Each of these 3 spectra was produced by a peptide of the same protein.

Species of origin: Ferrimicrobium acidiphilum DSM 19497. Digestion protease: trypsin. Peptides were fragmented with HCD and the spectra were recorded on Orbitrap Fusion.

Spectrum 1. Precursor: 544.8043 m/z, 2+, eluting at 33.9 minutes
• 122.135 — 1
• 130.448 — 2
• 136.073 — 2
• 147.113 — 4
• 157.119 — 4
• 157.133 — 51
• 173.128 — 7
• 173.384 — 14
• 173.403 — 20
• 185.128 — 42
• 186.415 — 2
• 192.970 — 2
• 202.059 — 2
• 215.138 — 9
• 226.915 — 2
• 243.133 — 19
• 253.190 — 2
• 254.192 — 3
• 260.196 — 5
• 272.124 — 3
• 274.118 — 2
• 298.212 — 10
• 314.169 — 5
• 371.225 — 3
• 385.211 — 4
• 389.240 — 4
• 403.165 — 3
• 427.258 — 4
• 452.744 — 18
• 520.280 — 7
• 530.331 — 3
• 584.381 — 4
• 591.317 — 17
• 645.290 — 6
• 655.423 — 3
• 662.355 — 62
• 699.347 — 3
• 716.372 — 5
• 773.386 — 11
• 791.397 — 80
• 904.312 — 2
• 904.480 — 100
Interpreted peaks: y1 +K = 147.113 | y2 +L = 260.196 | y3 +E = 389.240 | y4 +M = 520.280 | y5 +A = 591.317 | y6 +A = 662.355 | y7 +E = 791.397 | y8 +L = 904.480 | y8++ = 452.744 | b2 +AL = 185.128 | b3 +L = 298.212 | b4 +E = 427.258 | y3-H2O = 371.225 | y7-H2O = 773.386 | a2 = 157.133 | int(LE-CO) = 215.138 | int(LE) = 243.133 | int(EAA) = 272.124 | int(LEA) = 314.169 | int(LEAA) = 385.211 | int(EAAM) = 403.165
Shortlist:
1. ALLEAAMELK | 99%

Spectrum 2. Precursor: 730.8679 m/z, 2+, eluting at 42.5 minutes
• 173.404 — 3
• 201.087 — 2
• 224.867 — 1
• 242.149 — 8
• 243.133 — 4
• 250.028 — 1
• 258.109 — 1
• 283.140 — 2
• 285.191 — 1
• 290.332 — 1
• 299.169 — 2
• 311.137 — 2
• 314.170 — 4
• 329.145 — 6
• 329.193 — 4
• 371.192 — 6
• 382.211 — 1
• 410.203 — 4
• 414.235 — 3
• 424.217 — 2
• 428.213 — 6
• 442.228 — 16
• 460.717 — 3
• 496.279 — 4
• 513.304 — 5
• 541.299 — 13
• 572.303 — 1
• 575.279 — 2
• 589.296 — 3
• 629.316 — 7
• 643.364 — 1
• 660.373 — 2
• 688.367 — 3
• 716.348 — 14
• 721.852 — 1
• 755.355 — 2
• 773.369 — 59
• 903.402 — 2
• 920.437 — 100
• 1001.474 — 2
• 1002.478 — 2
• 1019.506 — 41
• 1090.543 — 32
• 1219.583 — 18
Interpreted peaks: y3 +GPR = 329.193 | y5 +WN = 629.316 | y6 +S = 716.348 | y7 +G = 773.369 | y8 +F = 920.437 | y9 +V = 1019.506 | y10 +A = 1090.543 | y11 +E = 1219.583 | b3 +GAI = 242.149 | b4 +E = 371.192 | b5 +A = 442.228 | b6 +V = 541.299 | b7 +F = 688.367 | y7-H2O = 755.355 | y8-NH3 = 903.402 | y9-NH3 = 1002.478 | b5-H2O = 424.217 | a5 = 414.235 | a6 = 513.304 | a7 = 660.373 | int(EA) = 201.087 | int(IE) = 243.133 | int(AIE) = 314.170
Shortlist:
1. GAIEAVFGSWNGPR | 99%

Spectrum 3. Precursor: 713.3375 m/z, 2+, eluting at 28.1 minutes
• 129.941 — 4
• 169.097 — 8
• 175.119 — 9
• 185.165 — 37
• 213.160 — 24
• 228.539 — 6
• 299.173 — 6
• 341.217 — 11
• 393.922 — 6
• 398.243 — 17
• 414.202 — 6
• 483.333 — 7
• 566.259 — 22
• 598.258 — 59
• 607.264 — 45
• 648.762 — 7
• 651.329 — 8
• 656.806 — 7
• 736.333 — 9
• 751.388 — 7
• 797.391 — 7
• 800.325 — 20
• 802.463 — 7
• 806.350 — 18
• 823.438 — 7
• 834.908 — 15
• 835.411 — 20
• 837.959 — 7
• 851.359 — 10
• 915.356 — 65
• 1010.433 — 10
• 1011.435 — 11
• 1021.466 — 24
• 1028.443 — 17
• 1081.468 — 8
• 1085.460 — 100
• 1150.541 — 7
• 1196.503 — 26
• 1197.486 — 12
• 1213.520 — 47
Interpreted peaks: y1 +R = 175.119 | y4 +EFD = 566.259 | y6 +SM[Oxidation] = 800.325 | y7 +D = 915.356 | y8 +I = 1028.443 | y9 +G = 1085.460 | y10 +Q = 1213.520 | y10++ = 607.264 | y11++ +V = 656.806 | b2 +IV = 213.160 | b3 +Q = 341.217 | b4 +G = 398.243 | y6-CH4SO = 736.333 | y7-CH4SO = 851.359 | y8-H2O = 1010.433 | y9-CH4SO = 1021.466 | y10-NH3 = 1196.503 | y10-H2O++ = 598.258 | a2 = 185.165 | int(QGI) = 299.173 | int(QGID) = 414.202 | y8-H2O isotope = 1011.435
Shortlist:
1. IVQGIDSM[Oxidation]EFDR | 99%

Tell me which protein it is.
Pyruvate, phosphate dikinase (ppdK, A0A0D8FS54).

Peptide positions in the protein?
IVQGIDSMEFDR (145-156), GAIEAVFGSWNGPR (207-220), ALLEAAMELK (684-693).

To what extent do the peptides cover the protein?
Sequence coverage is 4% (36 of 873 residues).